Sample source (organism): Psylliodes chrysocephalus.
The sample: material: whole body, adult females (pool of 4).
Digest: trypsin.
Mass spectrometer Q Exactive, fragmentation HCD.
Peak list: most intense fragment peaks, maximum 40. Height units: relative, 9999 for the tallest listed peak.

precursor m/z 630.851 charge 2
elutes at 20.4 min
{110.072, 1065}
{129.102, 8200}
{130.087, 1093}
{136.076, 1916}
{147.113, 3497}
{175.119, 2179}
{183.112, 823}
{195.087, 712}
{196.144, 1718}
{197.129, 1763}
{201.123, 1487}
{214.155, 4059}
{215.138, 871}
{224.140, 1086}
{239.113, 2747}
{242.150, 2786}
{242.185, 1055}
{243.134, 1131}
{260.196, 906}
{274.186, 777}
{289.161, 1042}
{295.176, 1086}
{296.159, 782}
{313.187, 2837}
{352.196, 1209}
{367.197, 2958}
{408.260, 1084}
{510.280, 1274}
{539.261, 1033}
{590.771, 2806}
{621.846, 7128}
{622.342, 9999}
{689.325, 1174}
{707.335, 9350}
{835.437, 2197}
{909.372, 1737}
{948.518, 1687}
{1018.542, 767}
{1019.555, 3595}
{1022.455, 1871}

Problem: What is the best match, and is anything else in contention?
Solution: QLALKPAGDGYK
Match confidence: 99%

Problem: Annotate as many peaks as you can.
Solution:
- y_1-H2O, 129.102
- y_1-NH3, 130.087
- immonium Y, 136.076
- y_1, 147.113
- a_2, 214.155
- b_2-H2O, 224.140
- b_2, 242.150
- internal-LK, 242.185
- b_3-H2O, 295.176
- b_3-NH3, 296.159
- b_3, 313.187
- y_3, 367.197
- b_4-H2O, 408.260
- y_10^2, 510.280
- parent-H2O^2, 621.846
- parent-NH3^2, 622.342
- y_7-H2O, 689.325
- y_7, 707.335
- y_8, 835.437
- y_9, 948.518
- y_10, 1019.555